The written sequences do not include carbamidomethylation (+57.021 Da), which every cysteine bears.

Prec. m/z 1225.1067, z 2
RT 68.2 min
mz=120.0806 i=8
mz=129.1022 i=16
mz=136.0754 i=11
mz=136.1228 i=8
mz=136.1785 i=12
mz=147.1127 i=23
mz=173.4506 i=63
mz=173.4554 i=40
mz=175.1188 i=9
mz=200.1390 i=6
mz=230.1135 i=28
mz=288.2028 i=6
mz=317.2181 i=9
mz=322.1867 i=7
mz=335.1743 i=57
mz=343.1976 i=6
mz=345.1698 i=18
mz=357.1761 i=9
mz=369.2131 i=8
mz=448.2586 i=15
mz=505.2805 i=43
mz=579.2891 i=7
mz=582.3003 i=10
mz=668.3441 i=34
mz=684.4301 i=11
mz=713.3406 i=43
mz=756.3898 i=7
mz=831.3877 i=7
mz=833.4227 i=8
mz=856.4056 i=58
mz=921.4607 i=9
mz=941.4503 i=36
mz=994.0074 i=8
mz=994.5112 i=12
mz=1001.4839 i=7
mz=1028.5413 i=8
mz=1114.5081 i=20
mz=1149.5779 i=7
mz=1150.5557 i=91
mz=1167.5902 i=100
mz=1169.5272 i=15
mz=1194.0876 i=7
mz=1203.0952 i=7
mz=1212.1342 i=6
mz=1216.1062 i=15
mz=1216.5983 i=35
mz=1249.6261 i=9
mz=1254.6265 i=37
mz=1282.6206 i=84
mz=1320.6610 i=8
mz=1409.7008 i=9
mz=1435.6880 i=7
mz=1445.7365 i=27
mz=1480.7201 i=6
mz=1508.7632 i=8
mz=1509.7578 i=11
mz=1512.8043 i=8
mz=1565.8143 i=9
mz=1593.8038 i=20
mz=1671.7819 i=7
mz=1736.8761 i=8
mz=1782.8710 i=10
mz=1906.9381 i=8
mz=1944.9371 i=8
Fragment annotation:
* 1167.5902 = y11
* 1150.5557 = y11-NH3
* 1282.6206 = b12
* 856.4056 = y8
* 335.1743 = y3
* 713.3406 = b7
* 505.2805 = y5
* 1254.6265 = a12
* 941.4503 = b9
* 1216.5983 = p-NH3^2
* 668.3441 = y6
* 147.1127 = y1
* 1593.8038 = b15
* 345.1698 = b3
* 129.1022 = y1-H2O
* 1169.5272 = b11
* 1216.1062 = p-H2O^2
* 448.2586 = y4
* 1509.7578 = y14 13C
* 136.0754 = imm Y
* 1565.8143 = a15
* 1944.9371 = b18
* 369.2131 = internal-PTIG
* 1736.8761 = y16
* 1508.7632 = y14
* 1001.4839 = b19^2
* 1149.5779 = y11-H2O
* 1480.7201 = b14
Top hit: MGRPVGDLDNNIPTIGMYGIGMK, probability 0.99
Formula: C105H173N29O32S3
Precursor error: +1.0 ppm
Bond coverage: 12 of 22
Species: Sulfurospirillum multivorans
Measured neutral mass: 2448.199 Da
Order not fixed by the main ion series: M1-R3, P4-D7, L8-D9, P13-T14, G16-M17, G21-M22

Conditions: Species listed for the study: Sulfurospirillum multivorans and Sulfurospirillum cavolei NBRC 109482. Recorded for this sample: material: cells; extract: crude extract, short SDS gel cleanup. Enzyme: trypsin. Peptides were fragmented with HCD and the spectra were recorded on Orbitrap Fusion.